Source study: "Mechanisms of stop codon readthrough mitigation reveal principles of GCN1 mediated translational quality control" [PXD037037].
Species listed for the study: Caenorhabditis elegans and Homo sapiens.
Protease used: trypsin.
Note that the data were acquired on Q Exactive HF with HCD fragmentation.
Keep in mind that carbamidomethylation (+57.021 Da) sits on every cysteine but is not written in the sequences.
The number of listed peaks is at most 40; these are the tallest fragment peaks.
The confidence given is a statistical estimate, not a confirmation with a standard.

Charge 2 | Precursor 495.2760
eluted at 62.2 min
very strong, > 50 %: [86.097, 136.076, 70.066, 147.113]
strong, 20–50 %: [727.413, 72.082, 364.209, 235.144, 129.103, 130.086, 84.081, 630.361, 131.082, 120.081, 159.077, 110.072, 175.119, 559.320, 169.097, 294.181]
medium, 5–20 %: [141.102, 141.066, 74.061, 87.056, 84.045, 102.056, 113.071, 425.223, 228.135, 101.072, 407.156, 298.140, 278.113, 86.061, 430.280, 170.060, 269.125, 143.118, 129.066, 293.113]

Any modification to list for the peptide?
None to report.

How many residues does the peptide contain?
Residue count: 9.

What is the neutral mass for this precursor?
988.537 Da, calculated as (m/z − 1.00728) × 2.

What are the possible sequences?
VYPAEVVGR (prob. 0.99)

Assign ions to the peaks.
y1 175.119
y4 430.280
y5 559.320
y6 630.361
y7 727.413
y7^2+ 364.209
a2 235.144
internal PAE 298.140
imm(P) 70.066
imm(V) 72.082
imm(E-18) 84.045
imm(E) 102.056
imm(Y) 136.076

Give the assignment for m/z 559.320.
m/z 559.320 is due to y5, that is, the last 5 residues (EVVGR), charge 1+.

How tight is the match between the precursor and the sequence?
Using the theoretical m/z of 495.2744, one obtains an error of +3.3 ppm.